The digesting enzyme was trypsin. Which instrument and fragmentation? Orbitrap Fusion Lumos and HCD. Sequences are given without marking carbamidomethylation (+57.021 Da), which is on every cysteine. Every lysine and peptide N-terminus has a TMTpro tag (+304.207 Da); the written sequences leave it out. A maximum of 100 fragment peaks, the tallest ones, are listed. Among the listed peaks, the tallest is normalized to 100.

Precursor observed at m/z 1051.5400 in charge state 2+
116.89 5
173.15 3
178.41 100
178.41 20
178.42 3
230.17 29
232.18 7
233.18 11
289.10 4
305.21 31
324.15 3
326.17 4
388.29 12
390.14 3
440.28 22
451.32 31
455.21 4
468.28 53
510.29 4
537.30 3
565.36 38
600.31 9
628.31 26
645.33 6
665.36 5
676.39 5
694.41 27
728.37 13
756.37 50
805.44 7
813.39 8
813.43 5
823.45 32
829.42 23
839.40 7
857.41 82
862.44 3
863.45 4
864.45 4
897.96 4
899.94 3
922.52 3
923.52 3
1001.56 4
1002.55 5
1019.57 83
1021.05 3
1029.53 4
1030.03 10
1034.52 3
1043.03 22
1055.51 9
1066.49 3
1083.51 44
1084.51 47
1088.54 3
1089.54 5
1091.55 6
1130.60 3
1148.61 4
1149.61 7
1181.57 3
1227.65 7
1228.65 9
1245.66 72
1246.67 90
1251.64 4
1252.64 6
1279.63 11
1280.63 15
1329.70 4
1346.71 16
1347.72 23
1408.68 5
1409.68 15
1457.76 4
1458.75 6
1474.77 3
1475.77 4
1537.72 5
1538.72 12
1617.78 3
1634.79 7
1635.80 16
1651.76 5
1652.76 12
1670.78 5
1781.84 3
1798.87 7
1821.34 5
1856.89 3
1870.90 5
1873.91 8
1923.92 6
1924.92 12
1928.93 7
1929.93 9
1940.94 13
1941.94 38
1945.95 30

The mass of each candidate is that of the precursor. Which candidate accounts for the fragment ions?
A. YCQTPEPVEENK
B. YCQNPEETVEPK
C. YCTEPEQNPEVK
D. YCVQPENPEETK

A. b and y ions matched to peaks: 21 for A, 8 for B, 7 for C and 6 for D.

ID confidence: 99%
Interpreted peaks: 289.10 is int(CQ), 305.21 is tag ion, 324.15 is int(PEP), 326.17 is int(EPV), 390.14 is int(CQT), 440.28 is a1+, 451.32 is y1+, 455.21 is int(EPVE), 468.28 is b1+, 510.29 is y6++, 565.36 is y2+, 600.31 is a2+, 628.31 is b2+, 676.39 is y3-H2O+, 694.41 is y3+, 728.37 is a3+, 756.37 is b3+, 805.44 is y4-H2O+, 823.45 is y4+, 829.42 is a4+, 839.40 is b4-H2O+, 857.41 is b4+, 922.52 is y5+, 1001.56 is y6-H2O+, 1002.55 is y6-NH3+, 1019.57 is y6+, 1043.03 is prec-NH3++, 1055.51 is a6+, 1066.49 is b6-NH3+, 1083.51 is b6+, 1084.51 is b6+ M+1, 1130.60 is y7-H2O+, 1148.61 is y7+, 1227.65 is y8-H2O+, 1228.65 is y8-H2O+ M+1, 1245.66 is y8+, 1246.67 is y8+ M+1, 1251.64 is a8+, 1279.63 is b8+, 1280.63 is b8+ M+1, 1346.71 is y9+, 1347.72 is y9+ M+1, 1408.68 is b9+, 1457.76 is y10-NH3+, 1458.75 is y10-NH3+ M+1, 1474.77 is y10+, 1475.77 is y10+ M+1, 1537.72 is b10+, 1617.78 is y11-NH3+, 1634.79 is y11+, 1651.76 is b11+